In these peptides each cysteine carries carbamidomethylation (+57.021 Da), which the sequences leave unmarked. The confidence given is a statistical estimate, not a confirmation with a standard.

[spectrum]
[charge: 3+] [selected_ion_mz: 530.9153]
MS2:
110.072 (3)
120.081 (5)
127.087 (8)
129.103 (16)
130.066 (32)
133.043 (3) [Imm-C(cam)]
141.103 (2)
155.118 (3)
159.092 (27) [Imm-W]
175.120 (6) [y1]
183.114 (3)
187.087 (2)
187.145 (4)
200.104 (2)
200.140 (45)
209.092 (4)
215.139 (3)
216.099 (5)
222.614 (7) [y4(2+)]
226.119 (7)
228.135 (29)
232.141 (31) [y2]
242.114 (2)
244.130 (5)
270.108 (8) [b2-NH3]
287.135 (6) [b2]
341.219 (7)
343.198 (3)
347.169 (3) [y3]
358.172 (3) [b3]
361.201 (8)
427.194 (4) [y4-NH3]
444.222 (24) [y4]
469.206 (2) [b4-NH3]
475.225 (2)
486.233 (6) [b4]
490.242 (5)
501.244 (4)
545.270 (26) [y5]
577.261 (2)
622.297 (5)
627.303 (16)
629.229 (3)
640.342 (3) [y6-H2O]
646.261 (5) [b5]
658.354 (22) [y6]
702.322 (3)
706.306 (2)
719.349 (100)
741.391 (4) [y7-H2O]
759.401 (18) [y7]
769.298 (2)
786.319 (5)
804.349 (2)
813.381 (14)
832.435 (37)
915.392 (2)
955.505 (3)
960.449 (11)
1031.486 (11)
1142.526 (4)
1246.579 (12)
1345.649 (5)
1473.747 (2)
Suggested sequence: K(carb)DAQCWTLTPDGR
Match confidence: uncertain
Other candidates: (carb)-KDAQCWTLTPDGR [outside chance]

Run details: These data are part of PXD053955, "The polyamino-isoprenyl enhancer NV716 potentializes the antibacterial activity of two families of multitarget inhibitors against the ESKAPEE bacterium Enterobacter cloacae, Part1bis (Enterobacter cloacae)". The sample material stems from Enterobacter cloacae. The sample: strain: ATCC 23355; material: cell lysate; extract: streptavidin enrichment of click-labelled proteins. The sample was digested using trypsin. Acquisition instrument: Q Exactive Plus. Multiply charged fragments may be listed at their singly charged m/z, since the data were charge-deconvoluted.